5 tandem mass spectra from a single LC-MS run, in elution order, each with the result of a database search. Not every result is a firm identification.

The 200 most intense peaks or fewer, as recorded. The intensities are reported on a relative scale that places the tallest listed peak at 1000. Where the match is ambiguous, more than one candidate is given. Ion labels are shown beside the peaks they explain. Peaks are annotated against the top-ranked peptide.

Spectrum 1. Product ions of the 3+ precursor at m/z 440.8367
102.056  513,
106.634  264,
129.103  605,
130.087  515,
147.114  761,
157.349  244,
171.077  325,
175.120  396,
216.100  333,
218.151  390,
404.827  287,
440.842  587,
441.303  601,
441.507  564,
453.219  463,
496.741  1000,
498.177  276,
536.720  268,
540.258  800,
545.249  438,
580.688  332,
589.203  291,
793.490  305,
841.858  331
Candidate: unassigned

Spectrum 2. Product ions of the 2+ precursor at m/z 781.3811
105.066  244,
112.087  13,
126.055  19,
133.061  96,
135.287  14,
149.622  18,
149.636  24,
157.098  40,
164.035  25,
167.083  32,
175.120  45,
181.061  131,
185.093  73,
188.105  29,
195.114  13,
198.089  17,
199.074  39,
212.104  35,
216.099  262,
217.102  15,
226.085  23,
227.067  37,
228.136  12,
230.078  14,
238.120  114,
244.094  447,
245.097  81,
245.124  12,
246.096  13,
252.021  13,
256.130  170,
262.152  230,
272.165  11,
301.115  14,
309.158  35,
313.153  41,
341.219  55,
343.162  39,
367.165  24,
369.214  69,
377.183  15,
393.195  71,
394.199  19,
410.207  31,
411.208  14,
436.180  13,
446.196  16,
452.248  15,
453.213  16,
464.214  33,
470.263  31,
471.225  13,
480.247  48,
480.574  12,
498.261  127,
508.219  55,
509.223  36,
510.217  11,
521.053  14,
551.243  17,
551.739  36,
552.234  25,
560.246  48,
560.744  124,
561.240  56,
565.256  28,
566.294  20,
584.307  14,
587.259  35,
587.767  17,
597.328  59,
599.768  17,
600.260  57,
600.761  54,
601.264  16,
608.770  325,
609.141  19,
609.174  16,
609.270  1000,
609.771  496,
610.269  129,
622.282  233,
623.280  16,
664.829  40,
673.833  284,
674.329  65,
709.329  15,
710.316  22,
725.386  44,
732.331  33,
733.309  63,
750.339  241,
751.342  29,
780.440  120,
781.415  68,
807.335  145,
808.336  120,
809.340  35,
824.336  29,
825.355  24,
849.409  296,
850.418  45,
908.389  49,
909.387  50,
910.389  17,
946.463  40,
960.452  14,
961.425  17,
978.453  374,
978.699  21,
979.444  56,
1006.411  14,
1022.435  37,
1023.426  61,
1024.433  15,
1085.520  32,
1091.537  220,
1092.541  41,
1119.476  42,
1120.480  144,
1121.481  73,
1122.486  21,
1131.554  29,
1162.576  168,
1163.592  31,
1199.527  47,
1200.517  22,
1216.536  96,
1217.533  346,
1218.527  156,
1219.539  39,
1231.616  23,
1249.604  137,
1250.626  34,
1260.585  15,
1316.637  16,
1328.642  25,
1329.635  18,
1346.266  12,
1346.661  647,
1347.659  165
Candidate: not identified

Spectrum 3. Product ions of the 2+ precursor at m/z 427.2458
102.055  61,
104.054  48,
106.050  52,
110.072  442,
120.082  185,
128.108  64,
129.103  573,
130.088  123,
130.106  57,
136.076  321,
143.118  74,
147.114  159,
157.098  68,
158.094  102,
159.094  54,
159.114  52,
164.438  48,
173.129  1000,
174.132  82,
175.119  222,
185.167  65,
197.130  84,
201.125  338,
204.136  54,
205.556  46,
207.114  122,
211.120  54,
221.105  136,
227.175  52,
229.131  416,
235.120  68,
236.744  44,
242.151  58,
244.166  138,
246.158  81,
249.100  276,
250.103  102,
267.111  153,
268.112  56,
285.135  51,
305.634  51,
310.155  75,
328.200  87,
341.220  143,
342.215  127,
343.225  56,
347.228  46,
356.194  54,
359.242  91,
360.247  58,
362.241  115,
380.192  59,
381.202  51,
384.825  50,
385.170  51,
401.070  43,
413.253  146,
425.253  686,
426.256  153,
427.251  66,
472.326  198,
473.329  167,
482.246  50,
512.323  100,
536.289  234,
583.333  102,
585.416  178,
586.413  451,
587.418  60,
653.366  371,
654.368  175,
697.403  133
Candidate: unidentified

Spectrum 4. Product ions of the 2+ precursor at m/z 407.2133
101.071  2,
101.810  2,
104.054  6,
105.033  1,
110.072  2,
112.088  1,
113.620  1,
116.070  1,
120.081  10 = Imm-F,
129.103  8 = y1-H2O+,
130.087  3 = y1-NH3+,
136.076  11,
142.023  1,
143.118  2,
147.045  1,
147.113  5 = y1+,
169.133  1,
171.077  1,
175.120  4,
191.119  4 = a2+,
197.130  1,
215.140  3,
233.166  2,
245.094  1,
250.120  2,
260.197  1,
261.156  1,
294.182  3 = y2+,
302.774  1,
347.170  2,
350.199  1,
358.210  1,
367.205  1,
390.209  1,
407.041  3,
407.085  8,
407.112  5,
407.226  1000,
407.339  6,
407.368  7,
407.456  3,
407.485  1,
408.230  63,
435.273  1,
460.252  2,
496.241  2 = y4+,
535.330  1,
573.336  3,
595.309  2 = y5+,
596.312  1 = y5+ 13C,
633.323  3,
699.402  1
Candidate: AFVSDFK (prob. 80%)

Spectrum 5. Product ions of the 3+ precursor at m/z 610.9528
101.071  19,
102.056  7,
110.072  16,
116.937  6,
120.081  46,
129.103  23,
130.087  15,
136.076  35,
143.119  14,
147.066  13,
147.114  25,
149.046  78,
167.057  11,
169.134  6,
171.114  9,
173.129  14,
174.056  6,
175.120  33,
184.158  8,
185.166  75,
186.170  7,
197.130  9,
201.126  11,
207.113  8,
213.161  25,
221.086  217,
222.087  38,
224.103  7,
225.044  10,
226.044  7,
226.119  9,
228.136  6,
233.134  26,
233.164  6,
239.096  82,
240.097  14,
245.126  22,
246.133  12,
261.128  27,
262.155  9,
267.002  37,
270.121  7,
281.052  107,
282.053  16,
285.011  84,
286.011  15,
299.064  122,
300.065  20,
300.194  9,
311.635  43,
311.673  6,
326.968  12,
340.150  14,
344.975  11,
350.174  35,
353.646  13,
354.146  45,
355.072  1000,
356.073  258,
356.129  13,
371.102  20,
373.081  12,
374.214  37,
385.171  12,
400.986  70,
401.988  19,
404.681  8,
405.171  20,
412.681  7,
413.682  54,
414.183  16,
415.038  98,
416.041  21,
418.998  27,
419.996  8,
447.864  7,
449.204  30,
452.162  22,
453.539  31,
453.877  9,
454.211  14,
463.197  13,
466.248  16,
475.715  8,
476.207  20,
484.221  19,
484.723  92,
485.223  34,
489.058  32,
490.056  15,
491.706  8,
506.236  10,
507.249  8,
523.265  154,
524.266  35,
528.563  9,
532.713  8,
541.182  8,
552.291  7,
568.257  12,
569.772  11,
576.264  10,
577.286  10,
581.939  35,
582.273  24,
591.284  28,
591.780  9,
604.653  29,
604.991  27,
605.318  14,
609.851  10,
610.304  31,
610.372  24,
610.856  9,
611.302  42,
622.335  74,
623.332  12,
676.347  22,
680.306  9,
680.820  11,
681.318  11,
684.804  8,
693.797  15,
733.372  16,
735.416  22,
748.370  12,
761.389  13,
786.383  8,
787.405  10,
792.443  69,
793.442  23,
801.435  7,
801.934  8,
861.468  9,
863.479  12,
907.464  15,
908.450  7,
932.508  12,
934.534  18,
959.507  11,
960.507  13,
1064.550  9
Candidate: none found

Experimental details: The specimen is from Saccharomyces cerevisiae. The study screens AMPylated (and phosphorylated) proteins in yeast mitochondria from wild-type cells and cells lacking the SelO-family AMPylase Fmp40. Percoll-purified mitochondria from both strains were analysed label-free, alongside Trx3-myc pull-downs from both backgrounds. A role for Atp16 serine 29 modification in ATP synthase coupling was then tested with point mutants. Percoll-gradient purified mitochondria from YPGlyA-grown cells, guanidine lysis, acetone precipitation, tryptic digestion; Evosep One with Orbitrap Exploris 480, DDA positive mode; searches include phosphoadenosine (HKSTY) and phosphorylation variable modifications. Experimental condition: material: mitochondria; genotype: fmp40 deletion; method: Orbitrap Exploris 480, DDA positive mode. For digestion, trypsin was used. The technique used to fragment the peptides was HCD.